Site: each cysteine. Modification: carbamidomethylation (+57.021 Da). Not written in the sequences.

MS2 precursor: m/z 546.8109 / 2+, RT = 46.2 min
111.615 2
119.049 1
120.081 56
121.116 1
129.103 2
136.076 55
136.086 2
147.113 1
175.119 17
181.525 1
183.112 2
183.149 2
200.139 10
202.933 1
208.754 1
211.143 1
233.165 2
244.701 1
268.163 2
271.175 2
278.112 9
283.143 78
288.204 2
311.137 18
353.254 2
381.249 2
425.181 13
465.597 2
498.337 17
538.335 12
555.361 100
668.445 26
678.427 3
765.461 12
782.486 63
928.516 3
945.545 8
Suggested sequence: FYNIGPLIR (99%)
Modifications: none
Elemental formula: C53H81N13O12
Calculated mass: 1091.6128 Da
Share of listed intensity explained: 94%
Cleavages seen: 7 of 8
Organism: Homo sapiens
Neutral mass: 1091.607 Da
Interpreted peaks:
F immonium	120.08
Y immonium	136.08
y1+	175.12
internal PL-CO	183.15
internal PL	211.14
internal IGP	268.16
y2-NH3+	271.18
internal YN	278.11
a2+	283.14
y2+	288.20
b2+	311.14
internal IGPL	381.25
b3+	425.18
y4+	498.34
y5-NH3+	538.34
y5+	555.36
y6+	668.45
y7-NH3+	765.46
y7+	782.49
y8-NH3+	928.52
y8+	945.55

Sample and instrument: Material from Homo sapiens was analysed. Spectra were acquired by HCD fragmentation.